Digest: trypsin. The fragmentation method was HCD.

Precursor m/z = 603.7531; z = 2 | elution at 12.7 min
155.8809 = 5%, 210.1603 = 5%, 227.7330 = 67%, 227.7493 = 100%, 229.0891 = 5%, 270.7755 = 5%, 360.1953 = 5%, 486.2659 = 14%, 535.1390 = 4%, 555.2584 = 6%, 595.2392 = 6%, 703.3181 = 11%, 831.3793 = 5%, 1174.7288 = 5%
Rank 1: GASC(+57.02)QGC(+57.02)PNQK
Match confidence: 0.90
Could also be: none found
Modifications: carbamidomethylation on C4 and carbamidomethylation on C7 | Formula: C45H75N17O18S2 | Calculated mass: 1205.4917 Da | Error: -0.1 ppm | Share of listed intensity explained: 15% | Bond coverage: 3 of 10 | Measured neutral mass: 1205.492 Da | Order not shown by the fragments: G1-C4, G6-C7, P8-K11
Peak assignments: 486.2659: y4, 595.2392: parent-NH3++, 703.3181: y6, 831.3793: y7